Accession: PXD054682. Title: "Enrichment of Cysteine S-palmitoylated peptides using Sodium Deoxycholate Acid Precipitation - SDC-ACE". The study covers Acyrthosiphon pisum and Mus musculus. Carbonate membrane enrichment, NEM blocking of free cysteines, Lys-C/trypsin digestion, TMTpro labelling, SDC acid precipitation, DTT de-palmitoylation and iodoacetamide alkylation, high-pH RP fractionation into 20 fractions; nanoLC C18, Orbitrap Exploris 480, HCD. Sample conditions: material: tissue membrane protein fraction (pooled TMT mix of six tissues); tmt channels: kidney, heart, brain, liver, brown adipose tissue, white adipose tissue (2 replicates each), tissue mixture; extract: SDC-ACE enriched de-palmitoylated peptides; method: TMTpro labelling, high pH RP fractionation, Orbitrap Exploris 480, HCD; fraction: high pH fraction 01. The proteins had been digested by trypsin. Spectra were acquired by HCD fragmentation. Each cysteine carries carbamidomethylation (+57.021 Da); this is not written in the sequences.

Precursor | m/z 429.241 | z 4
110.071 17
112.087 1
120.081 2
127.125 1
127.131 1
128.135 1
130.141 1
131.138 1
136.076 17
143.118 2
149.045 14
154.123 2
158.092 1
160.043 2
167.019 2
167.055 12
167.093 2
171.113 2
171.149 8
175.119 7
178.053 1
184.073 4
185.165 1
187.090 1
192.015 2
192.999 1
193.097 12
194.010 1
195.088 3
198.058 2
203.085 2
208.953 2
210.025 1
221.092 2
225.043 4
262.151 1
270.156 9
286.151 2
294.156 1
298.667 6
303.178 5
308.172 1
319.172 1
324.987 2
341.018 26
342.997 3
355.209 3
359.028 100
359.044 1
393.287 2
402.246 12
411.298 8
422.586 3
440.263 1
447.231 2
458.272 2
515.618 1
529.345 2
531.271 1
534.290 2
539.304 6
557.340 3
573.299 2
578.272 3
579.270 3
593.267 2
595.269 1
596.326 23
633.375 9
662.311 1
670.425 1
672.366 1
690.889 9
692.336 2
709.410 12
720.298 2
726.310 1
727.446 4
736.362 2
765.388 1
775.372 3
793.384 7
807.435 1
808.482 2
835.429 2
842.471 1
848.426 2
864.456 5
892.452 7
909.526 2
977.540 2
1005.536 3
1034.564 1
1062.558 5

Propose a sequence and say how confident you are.
1. LGYDTRVTVLGHVQR: 99%

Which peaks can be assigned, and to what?
| m/z | ion |
|---|---|
| 596.33 | y(5) |
| 110.07 | imm(H) |
| 136.08 | imm(Y) |
| 402.25 | y(3) |
| 709.41 | y(6) |
| 690.89 | y(12)^2 |
| 270.16 | y(4)^2 |
| 633.38 | y(11)^2 |
| 175.12 | y(1) |
| 539.30 | y(4) |
| 298.67 | y(5)^2 |
| 303.18 | y(2) |
| 422.59 | y(11)^3 |
| 1005.54 | b(9) |
| 355.21 | y(6)^2 |
| 143.12 | a(2) |
| 171.11 | b(2) |
| 808.48 | y(7) |
| 458.27 | int(TRVT) |
| 909.53 | y(8) |
| 977.54 | a(9) |
| 534.29 | y(14)^3 |
| 286.15 | y(2)-NH3 |
| 294.16 | int(GHV) |
| 308.17 | int(LGH) |
| 158.09 | y(1)-NH3 |
| 112.09 | imm(R-NH3) |

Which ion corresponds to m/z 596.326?
The peak at m/z 596.326 belongs to y(5), i.e. the last 5 residues (GHVQR), charge 1+.